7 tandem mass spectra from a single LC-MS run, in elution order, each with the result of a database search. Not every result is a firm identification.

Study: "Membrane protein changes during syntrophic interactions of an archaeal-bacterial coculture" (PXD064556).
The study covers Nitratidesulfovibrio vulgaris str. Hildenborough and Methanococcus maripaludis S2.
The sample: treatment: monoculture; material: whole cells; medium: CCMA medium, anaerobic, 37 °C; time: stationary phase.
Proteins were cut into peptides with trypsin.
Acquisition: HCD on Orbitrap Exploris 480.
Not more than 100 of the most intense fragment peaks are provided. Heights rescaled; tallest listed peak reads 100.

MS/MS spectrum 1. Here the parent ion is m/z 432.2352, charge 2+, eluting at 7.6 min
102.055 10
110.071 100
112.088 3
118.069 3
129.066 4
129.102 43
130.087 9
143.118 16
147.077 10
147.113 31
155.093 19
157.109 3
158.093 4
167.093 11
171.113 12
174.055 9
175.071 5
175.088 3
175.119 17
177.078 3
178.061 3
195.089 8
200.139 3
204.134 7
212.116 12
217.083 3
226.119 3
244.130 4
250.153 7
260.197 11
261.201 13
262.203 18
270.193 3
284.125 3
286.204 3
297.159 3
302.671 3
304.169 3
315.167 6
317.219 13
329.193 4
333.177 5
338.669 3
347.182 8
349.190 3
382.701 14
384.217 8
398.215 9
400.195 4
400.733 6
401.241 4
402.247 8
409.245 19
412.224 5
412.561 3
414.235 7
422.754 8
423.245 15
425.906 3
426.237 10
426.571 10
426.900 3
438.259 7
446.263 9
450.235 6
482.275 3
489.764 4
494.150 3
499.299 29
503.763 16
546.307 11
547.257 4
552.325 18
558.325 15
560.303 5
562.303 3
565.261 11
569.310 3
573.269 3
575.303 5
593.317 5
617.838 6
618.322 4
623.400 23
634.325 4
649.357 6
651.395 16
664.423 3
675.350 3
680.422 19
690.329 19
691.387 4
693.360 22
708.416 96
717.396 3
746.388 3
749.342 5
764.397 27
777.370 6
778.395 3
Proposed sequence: VAKDTW[Oxidation]K (0.90)
Chemical formula: C39H62N10O12 | Protein match: Small ribosomal subunit protein eS1 (rps3ae, Q6LZG0) | Protein positions: 14-20
Peak assignments: 129.102 (y(1)-H2O); 130.087 (y(1)-NH3); 143.118 (a(2)); 147.113 (y(1)); 171.113 (b(2)); 338.669 (y(5)-NH3(2+)); 347.182 (y(5)(2+)); 349.190 (y(2)); 382.701 (y(6)(2+)); 414.235 (b(4)); 450.235 (y(3)); 547.257 (y(4)-H2O); 565.261 (y(4)); 675.350 (y(5)-H2O); 693.360 (y(5)); 746.388 (y(6)-H2O); 764.397 (y(6))

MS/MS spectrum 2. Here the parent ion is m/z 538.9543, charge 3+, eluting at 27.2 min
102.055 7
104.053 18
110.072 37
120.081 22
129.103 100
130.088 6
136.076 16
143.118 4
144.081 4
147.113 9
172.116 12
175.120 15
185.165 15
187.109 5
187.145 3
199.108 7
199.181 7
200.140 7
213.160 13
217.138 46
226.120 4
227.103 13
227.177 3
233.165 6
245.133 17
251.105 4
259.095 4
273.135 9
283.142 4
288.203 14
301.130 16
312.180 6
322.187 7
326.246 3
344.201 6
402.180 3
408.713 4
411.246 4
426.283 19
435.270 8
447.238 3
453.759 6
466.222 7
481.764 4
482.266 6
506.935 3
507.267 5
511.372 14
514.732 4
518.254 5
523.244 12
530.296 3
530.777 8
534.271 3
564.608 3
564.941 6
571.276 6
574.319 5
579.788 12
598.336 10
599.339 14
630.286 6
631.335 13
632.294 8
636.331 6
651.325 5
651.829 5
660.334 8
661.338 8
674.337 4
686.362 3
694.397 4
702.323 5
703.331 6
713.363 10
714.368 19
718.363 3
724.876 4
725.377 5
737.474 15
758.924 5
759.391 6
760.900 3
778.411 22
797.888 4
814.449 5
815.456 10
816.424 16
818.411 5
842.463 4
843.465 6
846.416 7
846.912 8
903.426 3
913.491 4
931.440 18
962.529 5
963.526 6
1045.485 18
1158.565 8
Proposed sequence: MIVILNN[Deamidated]GGQYVHR (0.99)
Chemical formula: C71H115N21O20S | Protein match: GMP synthase [glutamine-hydrolyzing] subunit A (guaAA, Q6LXA7) | Protein positions: 1-14
Peak assignments: 104.053 (Imm-M); 110.072 (Imm-H); 136.076 (Imm-Y); 175.120 (y(1)); 217.138 (a(2)); 245.133 (b(2)); 312.180 (y(2)); 326.246 (internal IVI); 344.201 (b(3)); 408.713 (y(7)(2+)); 411.246 (y(3)); 466.222 (y(8)(2+)); 514.732 (y(9)-NH3(2+)); 523.244 (y(9)(2+)); 571.276 (y(10)-NH3(2+)); 574.319 (y(4)); 579.788 (y(10)(2+)); 636.331 (y(11)(2+)); 759.391 (y(6)); 816.424 (y(7)); 913.491 (b(9)); 931.440 (y(8)); 1045.485 (y(9)); 1158.565 (y(10))

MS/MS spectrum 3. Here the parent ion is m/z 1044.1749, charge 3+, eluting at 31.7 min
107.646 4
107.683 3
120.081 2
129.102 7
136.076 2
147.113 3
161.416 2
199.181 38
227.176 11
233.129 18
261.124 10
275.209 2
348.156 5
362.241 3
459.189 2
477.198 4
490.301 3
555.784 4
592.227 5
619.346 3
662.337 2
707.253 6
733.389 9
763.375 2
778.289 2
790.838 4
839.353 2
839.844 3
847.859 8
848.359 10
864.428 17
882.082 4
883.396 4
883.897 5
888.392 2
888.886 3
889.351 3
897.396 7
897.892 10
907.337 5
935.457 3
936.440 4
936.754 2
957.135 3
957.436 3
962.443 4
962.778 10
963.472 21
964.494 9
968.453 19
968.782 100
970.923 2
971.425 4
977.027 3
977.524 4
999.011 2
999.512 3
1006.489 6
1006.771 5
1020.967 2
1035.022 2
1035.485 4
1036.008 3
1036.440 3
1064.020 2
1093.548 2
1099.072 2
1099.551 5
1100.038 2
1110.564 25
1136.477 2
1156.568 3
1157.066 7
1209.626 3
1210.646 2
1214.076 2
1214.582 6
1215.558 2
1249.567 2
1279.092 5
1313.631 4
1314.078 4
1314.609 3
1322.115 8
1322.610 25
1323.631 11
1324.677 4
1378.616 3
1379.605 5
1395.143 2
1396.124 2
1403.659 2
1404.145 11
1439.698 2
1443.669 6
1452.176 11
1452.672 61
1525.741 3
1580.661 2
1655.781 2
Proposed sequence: IIPYSEDDAEKTLESDN[Deamidated]VFVMNEQSKK (0.85)
Chemical formula: C135H212N32O51S | Protein match: Uncharacterized protein (MMP0042, Q6M175) | Protein positions: 57-83
Peak assignments: 120.081 (Imm-F); 129.102 (y(1)-H2O); 136.076 (Imm-Y); 147.113 (y(1)); 199.181 (a(2)); 227.176 (b(2)); 275.209 (y(2)); 348.156 (internal PYS); 362.241 (y(3)); 459.189 (internal NEQS); 477.198 (internal PYSE); 490.301 (y(4)); 555.784 (y(9)(2+)); 592.227 (internal PYSED); 619.346 (y(5)); 707.253 (internal PYSEDD); 733.389 (y(6)); 864.428 (y(7)); 935.457 (y(16)(2+)); 968.782 (y(25)(3+)); 999.512 (y(17)(2+)); 1064.020 (y(18)(2+)); 1093.548 (y(9)-NH3); 1099.551 (y(19)(2+)); 1110.564 (y(9)); 1157.066 (y(20)(2+)); 1209.626 (y(10)); 1214.582 (y(21)(2+)); 1279.092 (y(22)(2+)); 1314.078 (y(23)-NH3(2+)); 1322.610 (y(23)(2+)); 1324.677 (y(11)); 1395.143 (y(24)-H2O(2+)); 1404.145 (y(24)(2+)); 1439.698 (y(12)); 1443.669 (y(25)-H2O(2+)); 1452.672 (y(25)(2+)); 1655.781 (y(14))

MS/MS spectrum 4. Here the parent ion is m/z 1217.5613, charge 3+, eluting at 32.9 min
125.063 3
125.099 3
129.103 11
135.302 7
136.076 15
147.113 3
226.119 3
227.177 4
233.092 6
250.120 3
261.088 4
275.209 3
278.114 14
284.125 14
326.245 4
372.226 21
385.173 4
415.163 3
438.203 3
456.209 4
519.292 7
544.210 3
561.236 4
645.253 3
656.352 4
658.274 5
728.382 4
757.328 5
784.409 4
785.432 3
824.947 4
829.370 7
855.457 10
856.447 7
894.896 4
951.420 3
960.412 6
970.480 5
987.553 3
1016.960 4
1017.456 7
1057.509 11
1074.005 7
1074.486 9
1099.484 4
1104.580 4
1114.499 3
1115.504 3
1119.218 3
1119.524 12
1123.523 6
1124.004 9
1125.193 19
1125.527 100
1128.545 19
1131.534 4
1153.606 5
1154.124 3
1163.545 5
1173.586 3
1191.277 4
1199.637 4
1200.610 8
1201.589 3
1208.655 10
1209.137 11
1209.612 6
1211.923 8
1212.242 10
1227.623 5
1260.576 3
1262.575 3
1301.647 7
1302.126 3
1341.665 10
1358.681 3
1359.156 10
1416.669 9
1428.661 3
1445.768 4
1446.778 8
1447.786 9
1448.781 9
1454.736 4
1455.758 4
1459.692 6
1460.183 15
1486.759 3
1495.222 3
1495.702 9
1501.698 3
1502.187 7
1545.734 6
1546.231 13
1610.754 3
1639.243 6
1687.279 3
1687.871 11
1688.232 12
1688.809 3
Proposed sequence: YNPGETASNDVLQ[Deamidated]RGDTDMMINVASDAGAHFPQK (0.40); or YNPGETASNDVLQR[Deamidated]GDTDMMINVASDAGAHFPQK (0.35); or YNPGETASN[Deamidated]DVLQRGDTDMMINVASDAGAHFPQK (0.05)
Protein match: Tungsten-containing formylmethanofuran dehydrogenase 2 subunit B (fwdB, Q6LWL8) | Protein positions: 322-355
Peak assignments (best match): 129.103 (y(1)-H2O); 136.076 (Imm-Y); 147.113 (y(1)); 250.120 (a(2)); 261.088 (b(2)-NH3); 278.114 (b(2)); 284.125 (internal PGE); 372.226 (y(3)); 385.173 (internal PGET); 415.163 (b(4)-NH3); 456.209 (internal PGETA); 519.292 (y(4)); 544.210 (b(5)-NH3); 561.236 (b(5)); 645.253 (b(6)-NH3); 656.352 (y(5)); 784.409 (y(7)); 855.457 (y(8)); 970.480 (y(9)); 1057.509 (y(10)); 1125.193 (y(32)(3+)); 1128.545 (y(11)); 1209.612 (y(12)-H2O); 1227.623 (y(12)); 1301.647 (y(24)(2+)); 1341.665 (y(13)); 1359.156 (y(25)(2+)); 1454.736 (y(14)); 1459.692 (y(27)(2+)); 1460.183 (y(27)(2+)+i); 1495.222 (y(28)(2+)); 1545.734 (y(29)(2+)); 1546.231 (y(29)(2+)+i); 1687.279 (y(32)(2+))

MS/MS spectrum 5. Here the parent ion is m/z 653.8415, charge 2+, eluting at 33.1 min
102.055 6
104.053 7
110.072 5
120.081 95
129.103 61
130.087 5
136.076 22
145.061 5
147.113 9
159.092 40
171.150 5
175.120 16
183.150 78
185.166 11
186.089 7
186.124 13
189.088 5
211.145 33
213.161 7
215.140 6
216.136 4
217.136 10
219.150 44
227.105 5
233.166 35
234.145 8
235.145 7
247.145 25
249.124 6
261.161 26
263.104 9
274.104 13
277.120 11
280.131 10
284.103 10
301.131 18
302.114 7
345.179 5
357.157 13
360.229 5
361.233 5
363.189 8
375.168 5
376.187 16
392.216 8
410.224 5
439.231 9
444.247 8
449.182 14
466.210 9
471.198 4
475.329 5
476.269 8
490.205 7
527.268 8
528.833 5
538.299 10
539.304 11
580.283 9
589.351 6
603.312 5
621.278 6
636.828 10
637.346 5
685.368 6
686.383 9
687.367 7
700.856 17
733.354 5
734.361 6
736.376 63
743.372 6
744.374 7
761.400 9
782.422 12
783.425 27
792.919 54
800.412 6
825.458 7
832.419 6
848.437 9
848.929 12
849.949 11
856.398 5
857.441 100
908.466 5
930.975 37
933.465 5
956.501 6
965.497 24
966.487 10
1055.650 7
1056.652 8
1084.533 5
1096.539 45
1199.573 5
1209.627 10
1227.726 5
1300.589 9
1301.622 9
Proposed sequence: PIMGGDFLIESK (0.99)
Chemical formula: C59H95N13O18S | Protein match: Formylmethanofuran--tetrahydromethanopterin formyltransferase (ftr, Q6LWU5) | Protein positions: 146-157 | Cleavage: one end was not made by the enzyme
Peak assignments: 102.055 (Imm-E); 104.053 (Imm-M); 120.081 (Imm-F); 129.103 (y(1)-H2O); 130.087 (y(1)-NH3); 147.113 (y(1)); 183.150 (a(2)); 211.145 (b(2)); 216.136 (y(2)-H2O); 234.145 (y(2)); 345.179 (y(3)-H2O); 363.189 (y(3)); 376.187 (internal DFL); 476.269 (y(4)); 589.351 (y(5)); 908.466 (y(8)); 965.497 (y(9)); 1096.539 (y(10)); 1209.627 (y(11))

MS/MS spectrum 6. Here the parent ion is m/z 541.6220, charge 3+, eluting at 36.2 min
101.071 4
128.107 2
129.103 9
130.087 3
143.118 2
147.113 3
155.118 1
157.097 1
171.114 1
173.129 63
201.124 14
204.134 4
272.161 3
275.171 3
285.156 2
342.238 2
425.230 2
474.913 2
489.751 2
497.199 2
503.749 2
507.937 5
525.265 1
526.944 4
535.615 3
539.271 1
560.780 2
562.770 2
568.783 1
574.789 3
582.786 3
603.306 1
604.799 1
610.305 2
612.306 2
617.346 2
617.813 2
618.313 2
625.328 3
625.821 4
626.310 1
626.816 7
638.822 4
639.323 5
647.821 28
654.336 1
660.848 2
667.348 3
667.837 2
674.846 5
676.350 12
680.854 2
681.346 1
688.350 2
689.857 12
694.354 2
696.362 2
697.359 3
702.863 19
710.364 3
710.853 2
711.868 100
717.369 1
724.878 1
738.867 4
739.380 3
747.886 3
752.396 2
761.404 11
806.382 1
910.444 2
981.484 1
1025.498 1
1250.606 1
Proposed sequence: TVAVNLAGIEGTLAAGK and a calcium ion in place of two protons (+37.947 Da), position not fixed by the fragments (0.90)
Protein match: Methyl-coenzyme M reductase subunit beta (mcrB, Q6LWZ9) | Protein positions: 45-61
Peak assignments: 129.103 (y(1)-H2O); 130.087 (y(1)-NH3); 143.118 (internal VA-CO); 147.113 (y(1)); 171.114 (internal VA); 173.129 (a(2)); 201.124 (b(2)); 204.134 (y(2)); 272.161 (b(3)); 275.171 (y(3)); 285.156 (internal AVN); 474.913 (y(15)(3+)); 507.937 (y(16)(3+)); 535.615 (precursor-H2O(3+)); 617.813 (y(13)-H2O(2+)); 618.313 (y(13)-H2O(2+)+i); 626.816 (y(13)(2+)); 667.348 (y(14)-H2O(2+)); 667.837 (y(14)-NH3(2+)); 676.350 (y(14)(2+)); 702.863 (y(15)-H2O(2+)); 711.868 (y(15)(2+)); 752.396 (y(16)-H2O(2+)); 761.404 (y(16)(2+)); 1025.498 (y(11))

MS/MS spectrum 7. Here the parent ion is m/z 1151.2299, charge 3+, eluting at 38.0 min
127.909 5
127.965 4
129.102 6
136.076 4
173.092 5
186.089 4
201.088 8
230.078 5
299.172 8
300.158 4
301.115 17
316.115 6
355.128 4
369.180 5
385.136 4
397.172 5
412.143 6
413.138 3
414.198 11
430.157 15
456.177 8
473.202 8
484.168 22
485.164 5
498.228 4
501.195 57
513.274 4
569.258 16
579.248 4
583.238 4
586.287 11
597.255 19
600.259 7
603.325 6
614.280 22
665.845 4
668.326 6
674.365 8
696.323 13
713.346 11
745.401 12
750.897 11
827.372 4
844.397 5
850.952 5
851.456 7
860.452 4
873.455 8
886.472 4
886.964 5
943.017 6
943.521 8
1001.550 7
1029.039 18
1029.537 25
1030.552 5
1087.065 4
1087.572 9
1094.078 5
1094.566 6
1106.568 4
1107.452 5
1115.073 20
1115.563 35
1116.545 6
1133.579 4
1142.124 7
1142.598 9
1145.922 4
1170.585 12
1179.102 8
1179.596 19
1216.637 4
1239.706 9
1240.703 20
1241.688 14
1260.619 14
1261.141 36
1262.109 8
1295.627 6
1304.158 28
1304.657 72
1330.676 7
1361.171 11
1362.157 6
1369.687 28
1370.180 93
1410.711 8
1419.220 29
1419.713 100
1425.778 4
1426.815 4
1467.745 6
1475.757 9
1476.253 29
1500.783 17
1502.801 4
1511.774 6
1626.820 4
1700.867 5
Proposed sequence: AEDNAIVMSYQGDGDLASIGLNETLQAANRGEK via the M+1 peak (0.50); or AEDNAIVMSYQGDGDLASIGLNETIQAANRGEK via the M+1 peak (0.50)
Peak assignments (best match): 129.102 (y(1)-H2O); 136.076 (Imm-Y); 173.092 (a(2)); 201.088 (b(2)); 230.078 (internal GDG); 299.172 (internal NAI); 300.158 (internal DLA); 301.115 (internal DNA); 316.115 (b(3)); 412.143 (b(4)-H2O); 413.138 (b(4)-NH3); 414.198 (internal DNAI); 430.157 (b(4)); 473.202 (a(5)); 484.168 (b(5)-NH3); 501.195 (b(5)); 586.287 (y(5)-NH3); 597.255 (b(6)-NH3); 603.325 (y(5)); 614.280 (b(6)); 665.845 (y(12)(2+)); 674.365 (y(6)); 696.323 (b(7)-NH3); 713.346 (b(7)); 745.401 (y(7)); 750.897 (y(14)(2+)); 827.372 (b(8)-NH3); 844.397 (b(8)); 850.952 (y(16)(2+)); 851.456 (y(16)(2+)+i); 873.455 (y(8)); 886.472 (y(17)(2+)); 943.017 (y(18)(2+)); 943.521 (y(18)(2+)+i); 1029.039 (y(20)(2+)); 1029.537 (y(20)(2+)+i); 1087.572 (y(10)); 1106.568 (y(22)-NH3(2+)); 1115.073 (y(22)(2+)); 1170.585 (y(23)-NH3(2+)); 1179.102 (y(23)(2+)); 1179.596 (y(23)(2+)+i); 1216.637 (y(11)); 1260.619 (y(24)(2+)); 1295.627 (y(25)-NH3(2+)); 1304.158 (y(25)(2+)); 1304.657 (y(25)(2+)+i); 1330.676 (y(12)); 1475.757 (y(28)(2+)); 1476.253 (y(28)(2+)+i); 1500.783 (y(14)); 1700.867 (y(16))